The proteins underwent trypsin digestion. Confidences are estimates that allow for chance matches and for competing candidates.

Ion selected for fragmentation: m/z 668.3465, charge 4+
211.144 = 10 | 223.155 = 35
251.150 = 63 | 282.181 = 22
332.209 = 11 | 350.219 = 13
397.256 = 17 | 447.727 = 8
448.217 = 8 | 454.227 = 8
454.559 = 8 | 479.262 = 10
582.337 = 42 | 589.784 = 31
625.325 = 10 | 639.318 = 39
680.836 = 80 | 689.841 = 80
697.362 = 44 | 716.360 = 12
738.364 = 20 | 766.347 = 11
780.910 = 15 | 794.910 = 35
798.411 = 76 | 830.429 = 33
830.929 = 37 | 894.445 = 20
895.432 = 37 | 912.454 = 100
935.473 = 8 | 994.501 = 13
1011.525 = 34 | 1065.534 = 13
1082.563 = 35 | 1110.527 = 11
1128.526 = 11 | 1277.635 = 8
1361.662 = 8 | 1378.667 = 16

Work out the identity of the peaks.
mz,ion
397.256,y3 +HLK
582.337,y5 +GQ
697.362,y6 +D
912.454,y8 +NT
1011.525,y9 +V
1082.563,y10 +A
251.150,b2 +HL
350.219,b3 +V
479.262,b4 +E
798.411,b7 +YGV
935.473,b8 +H
589.784,b10++ +QD
1277.635,b11 +V
639.318,b11++
1378.667,b12 +T
689.841,b12++
738.364,b13++ +P
794.910,b14++ +I
830.429,b15++ +A
894.445,y8-H2O
895.432,y8-NH3
447.727,y8-H2O++
448.217,y8-NH3++
994.501,y9-NH3
1065.534,y10-NH3
332.209,b3-H2O
680.836,b12-H2O++
223.155,a2
211.144,internal PI
282.181,internal PIA
830.929,b15++ isotope

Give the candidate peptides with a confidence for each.
HLVEYGVHQDVTPIAVNTDGQHLK (high)

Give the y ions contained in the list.
y3, y5, y6, y8, y9 and y10.

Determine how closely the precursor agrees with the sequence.
Error in ppm: +0.3 (calculated m/z 668.3463).